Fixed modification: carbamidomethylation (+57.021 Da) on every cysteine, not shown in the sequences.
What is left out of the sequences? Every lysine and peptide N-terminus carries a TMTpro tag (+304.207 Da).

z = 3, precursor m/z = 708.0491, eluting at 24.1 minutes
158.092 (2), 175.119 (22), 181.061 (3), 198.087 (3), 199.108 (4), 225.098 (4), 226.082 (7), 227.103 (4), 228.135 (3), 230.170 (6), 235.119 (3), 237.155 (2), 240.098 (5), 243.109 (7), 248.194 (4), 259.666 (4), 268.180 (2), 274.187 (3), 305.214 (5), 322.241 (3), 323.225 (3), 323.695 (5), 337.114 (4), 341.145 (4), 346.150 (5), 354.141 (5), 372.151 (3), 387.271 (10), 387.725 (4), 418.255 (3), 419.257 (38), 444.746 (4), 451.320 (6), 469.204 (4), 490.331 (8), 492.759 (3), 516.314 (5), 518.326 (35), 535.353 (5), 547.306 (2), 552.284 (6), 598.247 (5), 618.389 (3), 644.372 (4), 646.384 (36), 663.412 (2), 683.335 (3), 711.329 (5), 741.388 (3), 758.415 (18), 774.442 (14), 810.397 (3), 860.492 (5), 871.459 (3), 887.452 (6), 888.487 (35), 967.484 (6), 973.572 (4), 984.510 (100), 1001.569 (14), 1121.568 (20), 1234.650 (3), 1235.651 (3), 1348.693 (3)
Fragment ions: 158.092 -> y_1-NH3, 175.119 -> y_1, 199.108 -> internal PE-CO, 227.103 -> internal PE, 228.135 -> internal VQ, 235.119 -> internal HP, 243.109 -> internal QN, 274.187 -> y_2, 305.214 -> whole tag, 341.145 -> internal PEN, 354.141 -> internal ENQ-H2O, 372.151 -> internal ENQ, 387.271 -> y_3, 419.257 -> b_1, 469.204 -> internal PENQ, 490.331 -> a_2, 492.759 -> y_8++, 516.314 -> y_4, 518.326 -> b_2, 552.284 -> y_9-H2O++, 598.247 -> internal PENQE, 618.389 -> a_3, 644.372 -> y_5, 646.384 -> b_3, 711.329 -> internal PENQEL, 741.388 -> y_6-NH3, 758.415 -> y_6, 774.442 -> b_4, 860.492 -> a_5, 871.459 -> b_5-NH3, 887.452 -> y_7, 888.487 -> b_5, 967.484 -> y_8-NH3, 973.572 -> a_6, 984.510 -> y_8, 1001.569 -> b_6, 1121.568 -> y_9, 1234.650 -> y_10, 1235.651 -> y_10 isotope, 1348.693 -> y_11
ID: NVQQNIHPENQELVR [high]
Molecular formula: C84[13C]7H149N27[15N]2O29
Monoisotopic mass: 2121.1252 Da
Mass error: +0.1 ppm
Explained intensity: 84%
Backbone bonds with an ion: 14 of 14
Precursor neutral mass: 2121.125 Da
Residues whose order the peaks leave open: none

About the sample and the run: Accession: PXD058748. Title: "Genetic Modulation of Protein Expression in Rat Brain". Species sampled: Rattus norvegicus. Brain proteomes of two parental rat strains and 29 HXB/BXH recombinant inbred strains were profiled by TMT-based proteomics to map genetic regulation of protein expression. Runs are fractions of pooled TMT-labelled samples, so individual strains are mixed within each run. Recorded for this sample: material: whole brain. Protease: trypsin. Instrument and fragmentation method: Orbitrap Fusion, HCD.